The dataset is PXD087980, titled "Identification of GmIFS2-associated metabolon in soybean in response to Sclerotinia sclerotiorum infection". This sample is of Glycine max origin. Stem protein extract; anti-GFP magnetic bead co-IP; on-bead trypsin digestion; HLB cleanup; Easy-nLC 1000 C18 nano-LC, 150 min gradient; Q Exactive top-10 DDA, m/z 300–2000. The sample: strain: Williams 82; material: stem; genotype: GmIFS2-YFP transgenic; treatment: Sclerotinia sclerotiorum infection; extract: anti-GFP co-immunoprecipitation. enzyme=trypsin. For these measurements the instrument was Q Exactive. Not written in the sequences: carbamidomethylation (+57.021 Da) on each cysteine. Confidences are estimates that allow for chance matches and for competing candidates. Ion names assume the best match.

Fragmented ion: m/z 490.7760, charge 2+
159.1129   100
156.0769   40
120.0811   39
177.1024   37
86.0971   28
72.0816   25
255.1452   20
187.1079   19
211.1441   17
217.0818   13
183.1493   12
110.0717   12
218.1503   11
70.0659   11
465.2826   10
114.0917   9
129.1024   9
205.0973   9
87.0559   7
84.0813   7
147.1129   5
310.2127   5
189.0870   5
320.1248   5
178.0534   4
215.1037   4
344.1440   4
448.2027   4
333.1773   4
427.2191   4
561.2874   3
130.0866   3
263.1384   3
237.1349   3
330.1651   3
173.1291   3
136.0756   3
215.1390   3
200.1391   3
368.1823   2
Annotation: 156.0769 -> y1 +H, 255.1452 -> y2 +V, 465.2826 -> y4 +PI, 187.1079 -> b2 +SV, 237.1349 -> y2-H2O, 159.1129 -> a2, 183.1493 -> internal-LP-CO, 189.0870 -> internal-SE-CO, 211.1441 -> internal-LP, 217.0818 -> internal-SE, 310.2127 -> internal-PIV, 330.1651 -> internal-SEL, 427.2191 -> internal-SELP, 70.0659 -> immonium P, 72.0816 -> immonium V, 86.0971 -> immonium L/I, 110.0717 -> immonium H
Best match: SVSELPIVH
Match confidence: 0.95
Mods: none | Molecular formula: C44H73N11O14 | Calculated mass: 979.5338 Da | Mass error: +3.7 ppm | Share of listed intensity explained: 64% | Bonds covered: 4 of 8 | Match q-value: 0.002 | Measured neutral mass: 979.537 Da